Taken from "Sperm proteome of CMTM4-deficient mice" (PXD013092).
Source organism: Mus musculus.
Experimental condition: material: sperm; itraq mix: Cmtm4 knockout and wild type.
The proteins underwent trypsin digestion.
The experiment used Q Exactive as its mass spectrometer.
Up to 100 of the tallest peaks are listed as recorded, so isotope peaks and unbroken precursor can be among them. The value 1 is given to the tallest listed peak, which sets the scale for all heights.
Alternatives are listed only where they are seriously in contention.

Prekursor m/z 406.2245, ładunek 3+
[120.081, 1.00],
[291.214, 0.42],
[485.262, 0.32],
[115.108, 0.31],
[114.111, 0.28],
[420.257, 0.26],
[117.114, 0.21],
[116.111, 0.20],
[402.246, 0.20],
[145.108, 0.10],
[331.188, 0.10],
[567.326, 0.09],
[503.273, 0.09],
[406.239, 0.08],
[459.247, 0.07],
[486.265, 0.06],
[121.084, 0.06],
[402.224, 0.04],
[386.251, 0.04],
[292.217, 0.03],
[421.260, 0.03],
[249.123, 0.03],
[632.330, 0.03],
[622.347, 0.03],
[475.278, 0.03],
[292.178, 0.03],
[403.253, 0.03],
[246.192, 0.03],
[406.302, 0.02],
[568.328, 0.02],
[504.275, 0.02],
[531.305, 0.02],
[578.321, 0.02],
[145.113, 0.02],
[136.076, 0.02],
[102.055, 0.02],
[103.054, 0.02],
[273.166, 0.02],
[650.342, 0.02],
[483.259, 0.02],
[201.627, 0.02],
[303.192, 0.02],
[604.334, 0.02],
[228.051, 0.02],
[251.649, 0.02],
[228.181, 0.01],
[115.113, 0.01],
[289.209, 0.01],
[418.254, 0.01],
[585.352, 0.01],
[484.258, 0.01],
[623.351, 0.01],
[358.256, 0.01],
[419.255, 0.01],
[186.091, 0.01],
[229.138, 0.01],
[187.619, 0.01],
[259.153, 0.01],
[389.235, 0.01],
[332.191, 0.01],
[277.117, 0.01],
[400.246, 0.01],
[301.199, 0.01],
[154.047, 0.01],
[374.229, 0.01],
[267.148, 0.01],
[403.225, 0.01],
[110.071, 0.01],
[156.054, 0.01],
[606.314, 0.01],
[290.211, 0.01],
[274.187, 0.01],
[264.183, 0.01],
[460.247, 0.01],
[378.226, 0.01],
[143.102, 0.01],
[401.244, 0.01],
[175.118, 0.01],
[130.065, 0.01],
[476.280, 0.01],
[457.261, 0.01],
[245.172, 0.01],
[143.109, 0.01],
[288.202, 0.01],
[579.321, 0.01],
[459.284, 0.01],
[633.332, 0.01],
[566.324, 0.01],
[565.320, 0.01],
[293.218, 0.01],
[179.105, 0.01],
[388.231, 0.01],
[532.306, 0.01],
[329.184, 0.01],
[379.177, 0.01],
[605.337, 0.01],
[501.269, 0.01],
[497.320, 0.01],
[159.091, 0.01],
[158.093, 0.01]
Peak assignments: y1 +K[+144.1021] = 291.214; y2 +E = 420.257; y3 +F = 567.326; b1 +[+144.1021]-W = 331.188; b2 +A = 402.224; b3 +T = 503.273; b4 +F = 650.342; y1-NH3 = 274.187; y2-H2O = 402.246; y2-H2O 2+ = 201.627; b3-H2O = 485.262; b4-H2O = 632.330; a1 = 303.192; a2 = 374.229; a3 = 475.278; a4 = 622.347; internal-TF = 249.123; internal-FE = 277.117; E immonium = 102.055; F immonium = 120.081; W immonium = 159.091; cleaved tag = 145.108; reporter ion = 114.111; reporter ion = 115.108; reporter ion = 115.113; reporter ion = 116.111; reporter ion = 117.114; F immonium 13C = 121.084; y1 13C = 292.217; y1 13C2 = 293.218; b1 13C = 332.191; b2 13C = 403.225; y2-H2O 13C = 403.253; y2 13C = 421.260; a3 13C = 476.280; b3-H2O 13C = 486.265; b3 13C = 504.275; y3 13C = 568.328; a4 13C = 623.351; b4-H2O 13C = 633.332
Possible peptides: {"[+144.1021]-WATFFEK[+144.1021]": "very strong"}
Modifications: an iTRAQ 4-plex tag on the N-terminus and an iTRAQ 4-plex tag on K7; Molecular formula: C55[13C]6H85N11[15N]2O13; Monoisotopic mass: 1215.6532 Da; Mass error: -1.2 ppm; Matched intensity: 83%; Backbone bonds with an ion: 6 of 6; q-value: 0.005; Specificity: one end was not made by the enzyme; Residues the ladder does not order: none